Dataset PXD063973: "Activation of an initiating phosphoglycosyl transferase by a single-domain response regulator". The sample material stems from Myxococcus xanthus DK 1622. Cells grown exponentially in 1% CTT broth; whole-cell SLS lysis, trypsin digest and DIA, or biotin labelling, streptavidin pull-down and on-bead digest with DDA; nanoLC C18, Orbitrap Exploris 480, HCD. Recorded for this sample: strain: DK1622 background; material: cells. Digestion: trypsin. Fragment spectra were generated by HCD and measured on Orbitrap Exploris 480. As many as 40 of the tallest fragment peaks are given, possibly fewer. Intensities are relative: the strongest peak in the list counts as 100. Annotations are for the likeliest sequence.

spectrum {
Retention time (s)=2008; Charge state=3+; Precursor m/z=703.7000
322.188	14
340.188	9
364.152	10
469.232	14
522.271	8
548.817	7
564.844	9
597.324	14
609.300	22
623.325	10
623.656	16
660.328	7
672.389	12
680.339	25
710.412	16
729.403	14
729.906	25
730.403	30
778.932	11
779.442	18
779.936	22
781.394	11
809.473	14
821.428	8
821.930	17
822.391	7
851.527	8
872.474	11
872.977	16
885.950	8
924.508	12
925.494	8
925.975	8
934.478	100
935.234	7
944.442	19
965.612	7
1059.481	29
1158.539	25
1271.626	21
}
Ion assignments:
ion	m/z
y2 +FR	322.188
y4 +AE	522.271
y5 +S	609.300
y6 +A	680.339
y7 +T	781.394
y8 +Y	944.442
y9 +D	1059.481
y10 +V	1158.539
y11 +L	1271.626
y14^2 +LEK	821.428
y15^2 +E	885.950
y16^2 +P	934.478
y16^3	623.325
y16-NH3^2	925.975
internal-PEL	340.188
internal-PELE	469.232
internal-PELEK	597.324
internal-PELEKL	710.412
y16^3 iso1	623.656
Call: IQPELEKLVDYTASAEFR [very strong]
Modified residues: none
Elemental formula: C95H149N23O31
Precursor mass error: -0.4 ppm
Intensity explained: 58%
Bond coverage: 12 of 17
Protein: Fic family protein (MXAN_2985, Q1D829)
Protein positions: 205-222
Measured neutral mass: 2108.078 Da
Residues whose order the peaks leave open: I1-Q2, L5-K7, A15-E16, F17-R18